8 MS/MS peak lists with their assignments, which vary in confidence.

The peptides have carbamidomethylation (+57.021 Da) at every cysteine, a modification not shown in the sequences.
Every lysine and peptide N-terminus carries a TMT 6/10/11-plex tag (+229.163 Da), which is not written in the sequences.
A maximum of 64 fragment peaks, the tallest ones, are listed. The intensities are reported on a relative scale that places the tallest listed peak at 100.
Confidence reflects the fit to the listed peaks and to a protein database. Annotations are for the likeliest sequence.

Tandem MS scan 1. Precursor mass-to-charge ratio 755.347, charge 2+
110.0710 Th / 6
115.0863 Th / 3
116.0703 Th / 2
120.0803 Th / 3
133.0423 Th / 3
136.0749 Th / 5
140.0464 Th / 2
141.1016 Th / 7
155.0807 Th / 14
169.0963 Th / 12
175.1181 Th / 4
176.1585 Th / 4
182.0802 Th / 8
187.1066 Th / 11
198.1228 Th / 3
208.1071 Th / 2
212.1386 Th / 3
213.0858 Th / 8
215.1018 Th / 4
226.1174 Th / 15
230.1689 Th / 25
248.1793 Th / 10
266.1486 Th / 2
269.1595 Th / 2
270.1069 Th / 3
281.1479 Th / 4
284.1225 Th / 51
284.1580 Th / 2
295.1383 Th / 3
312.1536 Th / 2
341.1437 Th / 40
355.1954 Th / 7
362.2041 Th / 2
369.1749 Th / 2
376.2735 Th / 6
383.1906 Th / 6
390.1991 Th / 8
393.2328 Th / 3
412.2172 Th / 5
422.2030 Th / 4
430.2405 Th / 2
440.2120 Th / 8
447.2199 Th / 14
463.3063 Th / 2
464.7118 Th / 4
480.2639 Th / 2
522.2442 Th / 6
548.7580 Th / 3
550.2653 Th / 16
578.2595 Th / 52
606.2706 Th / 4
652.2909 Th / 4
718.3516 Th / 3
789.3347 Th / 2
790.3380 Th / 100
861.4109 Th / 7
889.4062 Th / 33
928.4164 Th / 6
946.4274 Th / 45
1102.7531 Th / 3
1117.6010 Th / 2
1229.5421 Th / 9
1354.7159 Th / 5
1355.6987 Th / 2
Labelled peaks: 182.0802 [y1 +Y], 281.1479 [y2 +V], 390.1991 [b1 +C], 447.2199 [b2 +G], 578.2595 [b3 +M], 790.3380 [b5 +PD], 889.4062 [b6 +V], 946.4274 [b7 +G], 1229.5421 [b10 +PAD], 928.4164 [b7-H2O], 362.2041 [a1], 550.2653 [a3], 861.4109 [a6], 141.1016 [internal-PA-CO], 155.0807 [internal-GP], 169.0963 [internal-PA], 187.1066 [internal-DV-CO], 213.0858 [internal-PD], 215.1018 [internal-DV], 226.1174 [internal-GPA], 284.1225 [internal-PAD], 312.1536 [internal-PDV], 341.1437 [internal-GPAD], 369.1749 [internal-PDVG], 383.1906 [internal-PADV], 133.0423 [C(cam) immonium], 136.0749 [Y immonium], 230.1689 [whole tag]
Peptide candidates:
1. CGMPDVGPADVY - near certain, 99%
Bond coverage: 8 of 11
Order not shown by the fragments: P4-D5, P8-D10

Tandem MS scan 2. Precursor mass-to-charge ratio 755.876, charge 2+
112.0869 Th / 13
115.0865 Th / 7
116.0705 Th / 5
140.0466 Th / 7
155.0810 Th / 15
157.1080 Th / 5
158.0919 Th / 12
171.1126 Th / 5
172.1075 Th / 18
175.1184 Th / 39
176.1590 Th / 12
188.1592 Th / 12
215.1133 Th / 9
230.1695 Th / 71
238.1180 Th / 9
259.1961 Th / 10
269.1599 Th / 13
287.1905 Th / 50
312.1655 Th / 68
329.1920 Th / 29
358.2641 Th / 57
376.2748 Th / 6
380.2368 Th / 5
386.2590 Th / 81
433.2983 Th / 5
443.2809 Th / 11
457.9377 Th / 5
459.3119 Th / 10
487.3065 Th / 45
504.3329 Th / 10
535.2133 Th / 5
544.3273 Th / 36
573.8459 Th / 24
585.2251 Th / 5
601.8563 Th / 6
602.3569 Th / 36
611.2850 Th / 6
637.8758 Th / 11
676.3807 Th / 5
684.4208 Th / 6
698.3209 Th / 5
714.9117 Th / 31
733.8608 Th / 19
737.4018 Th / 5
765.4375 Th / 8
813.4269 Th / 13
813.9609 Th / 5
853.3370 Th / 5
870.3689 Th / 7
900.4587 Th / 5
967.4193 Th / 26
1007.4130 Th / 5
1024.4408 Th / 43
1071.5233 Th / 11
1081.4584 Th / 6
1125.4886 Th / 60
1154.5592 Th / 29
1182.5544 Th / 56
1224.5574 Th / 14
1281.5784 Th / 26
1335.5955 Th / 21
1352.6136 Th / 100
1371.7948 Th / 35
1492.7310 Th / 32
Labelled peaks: 175.1184 [y1 +R], 329.1920 [y3 +PG], 611.2850 [y6 +NGQ[-17.0265]], 698.3209 [y7 +S], 870.3689 [y9 +DG], 967.4193 [y10 +P], 1024.4408 [y11 +G], 1125.4886 [y12 +T], 1224.5574 [y13 +V], 287.1905 [b1 +G], 386.2590 [b2 +V], 487.3065 [b3 +T], 544.3273 [b4 +G], 813.4269 [b7 +PDG], 900.4587 [b8 +S], 1071.5233 [b10 +NG], 1182.5544 [b11 +Q[-17.0265]], 157.1080 [y1-H2O], 158.0919 [y1-NH3], 215.1133 [y2-NH3], 312.1655 [y3-NH3], 853.3370 [y9-NH3], 1007.4130 [y11-NH3], 259.1961 [a1], 358.2641 [a2], 459.3119 [a3], 1154.5592 [a11], 155.0810 [internal-GP], 112.0869 [R-NH3 immonium], 230.1695 [whole tag]
Peptide candidates:
1. GVTGPDGSNGQ[-17.0265]PGR - toss-up, 55%
2. GVTGPDGSN[-17.0265]GQPGR - long shot, 20%
Positional isomers that this scan does not fully resolve.

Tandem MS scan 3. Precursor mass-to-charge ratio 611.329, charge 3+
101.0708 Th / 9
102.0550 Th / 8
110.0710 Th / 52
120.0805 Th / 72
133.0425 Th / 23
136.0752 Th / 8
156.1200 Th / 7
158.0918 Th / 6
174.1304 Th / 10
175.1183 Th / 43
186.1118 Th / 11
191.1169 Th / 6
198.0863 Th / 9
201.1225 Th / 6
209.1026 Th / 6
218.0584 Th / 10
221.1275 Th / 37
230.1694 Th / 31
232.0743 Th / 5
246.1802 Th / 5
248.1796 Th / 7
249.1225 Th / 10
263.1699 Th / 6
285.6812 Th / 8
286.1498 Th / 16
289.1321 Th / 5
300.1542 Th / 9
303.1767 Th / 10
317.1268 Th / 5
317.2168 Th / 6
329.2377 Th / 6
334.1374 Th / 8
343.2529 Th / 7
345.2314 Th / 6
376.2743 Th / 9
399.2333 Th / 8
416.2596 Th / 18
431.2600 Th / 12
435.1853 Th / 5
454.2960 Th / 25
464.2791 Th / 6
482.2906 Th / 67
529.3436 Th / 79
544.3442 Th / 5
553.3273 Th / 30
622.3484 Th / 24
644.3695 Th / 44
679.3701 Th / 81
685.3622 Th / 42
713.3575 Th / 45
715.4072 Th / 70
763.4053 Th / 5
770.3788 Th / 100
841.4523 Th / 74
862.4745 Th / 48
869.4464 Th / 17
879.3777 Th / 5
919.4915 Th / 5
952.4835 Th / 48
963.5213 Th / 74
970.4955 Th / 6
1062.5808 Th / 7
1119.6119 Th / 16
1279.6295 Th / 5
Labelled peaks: 175.1183 [y1 +R], 303.1767 [y2 +Q], 416.2596 [y3 +L], 529.3436 [y4 +L], 644.3695 [y5 +D], 715.4072 [y6 +A], 862.4745 [y7 +F], 963.5213 [y8 +T], 1062.5808 [y9 +V], 1119.6119 [y10 +G], 329.2377 [b1 +V], 482.2906 [b2 +H[+15.9949]], 553.3273 [b3 +A], 713.3575 [b4 +C], 770.3788 [b5 +G], 869.4464 [b6 +V], 970.4955 [b7 +T], 158.0918 [y1-NH3], 286.1498 [y2-NH3], 399.2333 [y3-NH3], 464.2791 [b2-H2O], 952.4835 [b7-H2O], 454.2960 [a2], 685.3622 [a4], 841.4523 [a6], 201.1225 [internal-VT], 218.0584 [internal-CG], 221.1275 [internal-TF-CO], 232.0743 [internal-AC], 249.1225 [internal-TF], 300.1542 [internal-ADL], 317.1268 [internal-CGV], 334.1374 [internal-FAD], 435.1853 [internal-TFAD], 101.0708 [Q immonium], 110.0710 [H immonium], 120.0805 [F immonium], 133.0425 [C(cam) immonium], 230.1694 [whole tag]
Peptide candidates:
1. VH[+15.9949]ACGVTFADLLQR - likely, 75%

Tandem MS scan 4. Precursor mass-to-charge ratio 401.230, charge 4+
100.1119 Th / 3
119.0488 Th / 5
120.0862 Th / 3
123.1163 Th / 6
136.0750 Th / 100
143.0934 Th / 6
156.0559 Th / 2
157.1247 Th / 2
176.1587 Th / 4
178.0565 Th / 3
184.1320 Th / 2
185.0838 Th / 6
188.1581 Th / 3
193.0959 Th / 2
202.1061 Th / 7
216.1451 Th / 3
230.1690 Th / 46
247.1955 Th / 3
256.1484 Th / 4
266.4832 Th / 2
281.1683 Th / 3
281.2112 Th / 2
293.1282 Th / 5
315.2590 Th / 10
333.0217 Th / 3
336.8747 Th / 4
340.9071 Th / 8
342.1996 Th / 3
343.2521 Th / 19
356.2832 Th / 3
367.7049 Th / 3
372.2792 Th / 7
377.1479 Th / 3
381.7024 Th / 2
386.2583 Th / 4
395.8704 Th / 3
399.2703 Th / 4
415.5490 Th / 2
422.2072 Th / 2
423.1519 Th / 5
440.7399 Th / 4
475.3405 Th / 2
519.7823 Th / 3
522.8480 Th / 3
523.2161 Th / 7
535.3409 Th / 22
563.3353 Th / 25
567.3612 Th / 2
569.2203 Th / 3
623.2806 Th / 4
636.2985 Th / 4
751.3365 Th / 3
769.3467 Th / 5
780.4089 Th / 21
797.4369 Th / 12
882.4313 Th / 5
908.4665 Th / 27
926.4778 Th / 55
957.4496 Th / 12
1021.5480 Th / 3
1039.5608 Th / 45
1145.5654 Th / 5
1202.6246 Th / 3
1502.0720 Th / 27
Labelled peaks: 475.3405 [y2 +VK], 926.4778 [y6], 1039.5608 [y7 +L], 1202.6246 [y8 +Y], 343.2521 [b1 +L], 563.3353 [b3 +GY], 957.4496 [b6 +LE[+37.9469]N], 908.4665 [y6-H2O], 1021.5480 [y7-H2O], 315.2590 [a1], 372.2792 [a2], 535.3409 [a3], 136.0750 [Y immonium], 230.1690 [whole tag]
Peptide candidates:
1. LGYLENLGVK, carrying a calcium ion in place of two protons (+37.947 Da) at an undetermined site - very likely, 90%

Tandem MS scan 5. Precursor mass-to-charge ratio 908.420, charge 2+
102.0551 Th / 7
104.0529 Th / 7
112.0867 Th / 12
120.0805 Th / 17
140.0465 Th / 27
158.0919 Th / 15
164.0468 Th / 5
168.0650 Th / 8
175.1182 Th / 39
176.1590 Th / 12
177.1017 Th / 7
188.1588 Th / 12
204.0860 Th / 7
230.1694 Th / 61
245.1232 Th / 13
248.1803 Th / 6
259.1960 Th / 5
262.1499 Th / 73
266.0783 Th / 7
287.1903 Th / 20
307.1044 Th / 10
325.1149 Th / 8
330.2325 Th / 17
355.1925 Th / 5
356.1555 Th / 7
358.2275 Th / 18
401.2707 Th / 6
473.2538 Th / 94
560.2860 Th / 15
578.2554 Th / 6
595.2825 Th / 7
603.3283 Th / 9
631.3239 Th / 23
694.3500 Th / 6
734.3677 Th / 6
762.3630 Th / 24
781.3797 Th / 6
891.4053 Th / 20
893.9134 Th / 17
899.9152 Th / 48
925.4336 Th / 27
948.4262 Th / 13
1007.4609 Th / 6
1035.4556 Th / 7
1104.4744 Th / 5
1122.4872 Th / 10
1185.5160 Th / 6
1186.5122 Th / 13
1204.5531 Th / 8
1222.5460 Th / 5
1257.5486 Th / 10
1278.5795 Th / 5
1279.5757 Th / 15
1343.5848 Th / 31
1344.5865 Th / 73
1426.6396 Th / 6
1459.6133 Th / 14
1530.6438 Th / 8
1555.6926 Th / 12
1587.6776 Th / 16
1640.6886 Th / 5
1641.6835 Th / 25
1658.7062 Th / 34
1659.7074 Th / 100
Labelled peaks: 175.1182 [y1 +R], 262.1499 [y2 +S], 595.2825 [y5 +GFE], 694.3500 [y6 +V], 781.3797 [y7 +S], 925.4336 [y9 +GS], 1185.5160 [y11 +ME], 1343.5848 [y13 +SA], 287.1903 [b1 +G], 358.2275 [b2 +A], 473.2538 [b3 +D], 560.2860 [b4 +S], 631.3239 [b5 +A], 762.3630 [b6 +M], 891.4053 [b7 +E], 948.4262 [b8 +G], 1035.4556 [b9 +S], 1122.4872 [b10 +S], 1278.5795 [b12 +VG], 158.0919 [y1-NH3], 245.1232 [y2-NH3], 578.2554 [y5-NH3], 1104.4744 [b10-H2O], 259.1960 [a1], 330.2325 [a2], 603.3283 [a5], 734.3677 [a6], 1007.4609 [a9], 102.0551 [E immonium], 104.0529 [M immonium], 112.0867 [R-NH3 immonium], 120.0805 [F immonium], 230.1694 [whole tag]
Peptide candidates:
1. GADSAMEGSSVGFESR - near certain, 99%
Bond coverage: 14 of 15
Order not shown by the fragments: F13-E14

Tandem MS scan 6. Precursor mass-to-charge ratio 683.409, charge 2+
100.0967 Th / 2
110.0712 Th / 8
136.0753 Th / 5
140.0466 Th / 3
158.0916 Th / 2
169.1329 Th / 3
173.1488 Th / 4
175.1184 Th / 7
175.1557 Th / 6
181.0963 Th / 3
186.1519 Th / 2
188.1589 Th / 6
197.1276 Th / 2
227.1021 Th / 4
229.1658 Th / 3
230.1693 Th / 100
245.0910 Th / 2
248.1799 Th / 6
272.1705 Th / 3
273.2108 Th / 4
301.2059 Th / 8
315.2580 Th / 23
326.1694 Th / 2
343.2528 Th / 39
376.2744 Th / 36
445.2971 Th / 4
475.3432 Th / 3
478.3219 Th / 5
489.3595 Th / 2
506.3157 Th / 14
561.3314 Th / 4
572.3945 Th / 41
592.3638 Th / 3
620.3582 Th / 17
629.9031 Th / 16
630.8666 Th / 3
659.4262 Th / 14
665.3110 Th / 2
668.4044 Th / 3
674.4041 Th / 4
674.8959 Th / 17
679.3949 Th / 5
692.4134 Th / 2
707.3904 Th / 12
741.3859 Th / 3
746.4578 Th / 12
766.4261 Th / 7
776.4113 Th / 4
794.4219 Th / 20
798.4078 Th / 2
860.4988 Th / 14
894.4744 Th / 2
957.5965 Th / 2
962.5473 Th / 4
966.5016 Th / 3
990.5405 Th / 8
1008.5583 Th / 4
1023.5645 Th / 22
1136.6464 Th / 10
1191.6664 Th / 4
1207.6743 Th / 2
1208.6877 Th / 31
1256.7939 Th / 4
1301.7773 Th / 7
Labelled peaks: 376.2744 [y1 +K], 475.3432 [y2 +V], 572.3945 [y3 +P], 659.4262 [y4 +S], 746.4578 [y5 +S], 860.4988 [y6 +N], 1023.5645 [y7 +Y], 343.2528 [b1 +L], 506.3157 [b2 +Y], 620.3582 [b3 +N], 707.3904 [b4 +S], 794.4219 [b5 +S], 990.5405 [b7 +PV], 776.4113 [b5-H2O], 315.2580 [a1], 478.3219 [a2], 592.3638 [a3], 679.3949 [a4], 766.4261 [a5], 962.5473 [a7], 674.4041 [parent-H2O++], 674.8959 [parent-NH3++], 169.1329 [internal-PV-CO], 197.1276 [internal-PV], 136.0753 [Y immonium], 230.1693 [whole tag]
Peptide candidates:
1. LYNSSPVK - near certain, 99%
Bond coverage: 7 of 7
Order not shown by the fragments: none

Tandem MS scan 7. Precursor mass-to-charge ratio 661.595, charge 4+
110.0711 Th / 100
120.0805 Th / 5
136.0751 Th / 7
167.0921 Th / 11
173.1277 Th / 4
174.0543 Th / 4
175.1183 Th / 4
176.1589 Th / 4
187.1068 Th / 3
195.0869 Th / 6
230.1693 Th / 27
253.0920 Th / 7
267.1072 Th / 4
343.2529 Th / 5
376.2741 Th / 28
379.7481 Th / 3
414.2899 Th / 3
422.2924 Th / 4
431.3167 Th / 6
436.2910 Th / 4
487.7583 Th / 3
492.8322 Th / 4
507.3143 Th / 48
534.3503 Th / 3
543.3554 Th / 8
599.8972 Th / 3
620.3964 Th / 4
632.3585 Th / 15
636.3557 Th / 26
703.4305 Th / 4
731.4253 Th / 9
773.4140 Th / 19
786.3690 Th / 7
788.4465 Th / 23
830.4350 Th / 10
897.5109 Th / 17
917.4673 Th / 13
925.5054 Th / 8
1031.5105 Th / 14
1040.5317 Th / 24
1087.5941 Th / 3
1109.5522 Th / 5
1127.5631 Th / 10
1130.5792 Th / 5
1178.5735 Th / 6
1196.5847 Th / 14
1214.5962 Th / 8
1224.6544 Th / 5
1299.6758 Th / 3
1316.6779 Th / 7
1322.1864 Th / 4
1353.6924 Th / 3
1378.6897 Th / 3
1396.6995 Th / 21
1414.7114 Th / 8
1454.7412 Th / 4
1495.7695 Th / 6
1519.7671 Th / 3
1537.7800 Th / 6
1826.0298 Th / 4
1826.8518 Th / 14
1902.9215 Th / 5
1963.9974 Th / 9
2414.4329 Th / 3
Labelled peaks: 376.2741 [y1 +K], 507.3143 [y2 +M], 636.3557 [y3 +E], 773.4140 [y4 +H], 830.4350 [y5 +G], 917.4673 [y6 +S], 1031.5105 [y7 +N], 1130.5792 [y8 +V], 1316.6779 [y10 +SV], 343.2529 [b1 +L], 414.2899 [b2 +A], 632.3585 [b3 +W[+31.9898]], 731.4253 [b4 +V], 788.4465 [b5 +G], 925.5054 [b6 +H], 1040.5317 [b7 +D], 1127.5631 [b8 +S], 1214.5962 [b9 +S], 1414.7114 [b11 +IS], 1109.5522 [b8-H2O], 1196.5847 [b9-H2O], 1396.6995 [b11-H2O], 1495.7695 [b12-H2O], 703.4305 [a4], 897.5109 [a6], 1322.1864 [parent++], 167.0921 [internal-GH-CO], 187.1068 [internal-SV], 195.0869 [internal-GH], 253.0920 [internal-HD], 267.1072 [internal-HE], 110.0711 [H immonium], 230.1693 [whole tag]
Peptide candidates:
1. LAW[+31.9898]VGHDSSISVVNSGHEMK - very likely, 90%
Bond coverage: 19 of 19
Order not shown by the fragments: none

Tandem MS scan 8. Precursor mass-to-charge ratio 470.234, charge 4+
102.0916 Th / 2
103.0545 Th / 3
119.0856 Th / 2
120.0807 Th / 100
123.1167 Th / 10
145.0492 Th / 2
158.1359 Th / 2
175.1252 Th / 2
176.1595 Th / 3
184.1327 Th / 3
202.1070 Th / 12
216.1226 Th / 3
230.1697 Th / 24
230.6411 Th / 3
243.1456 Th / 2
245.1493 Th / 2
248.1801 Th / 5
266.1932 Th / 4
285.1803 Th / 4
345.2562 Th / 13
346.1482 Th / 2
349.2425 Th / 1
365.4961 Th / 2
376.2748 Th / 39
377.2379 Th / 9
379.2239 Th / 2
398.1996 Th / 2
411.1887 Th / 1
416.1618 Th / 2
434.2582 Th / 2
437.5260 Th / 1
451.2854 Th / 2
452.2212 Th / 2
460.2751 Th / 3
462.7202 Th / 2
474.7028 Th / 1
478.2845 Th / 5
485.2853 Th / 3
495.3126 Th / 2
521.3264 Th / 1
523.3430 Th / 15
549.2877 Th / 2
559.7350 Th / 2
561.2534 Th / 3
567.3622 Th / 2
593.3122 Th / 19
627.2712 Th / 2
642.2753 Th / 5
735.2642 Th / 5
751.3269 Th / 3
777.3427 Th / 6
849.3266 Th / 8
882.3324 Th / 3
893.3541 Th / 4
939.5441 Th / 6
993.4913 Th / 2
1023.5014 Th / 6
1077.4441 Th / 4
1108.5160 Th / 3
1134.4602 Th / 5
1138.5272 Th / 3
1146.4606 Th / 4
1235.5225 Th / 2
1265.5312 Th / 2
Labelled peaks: 376.2748 [y1 +K], 523.3430 [y2 +F], 379.2239 [y4++ +SF], 462.7202 [y5++ +E[+37.9559]], 1023.5014 [y6 +V], 1138.5272 [y7 +D], 377.2379 [b1 +F], 478.2845 [b2 +T], 593.3122 [b3 +D], 561.2534 [y7-NH3++], 460.2751 [b2-H2O], 349.2425 [a1], 120.0807 [F immonium], 230.1697 [whole tag]
Peptide candidates:
1. FTDFDVESFFK with a potassium ion in place of a proton (+37.956 Da) (unlocalised) - very likely, 90%

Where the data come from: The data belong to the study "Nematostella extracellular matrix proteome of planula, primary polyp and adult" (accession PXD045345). The sample was taken from Nematostella vectensis. Enzymatic digestion was performed using trypsin. Instrument for these spectra: Q Exactive.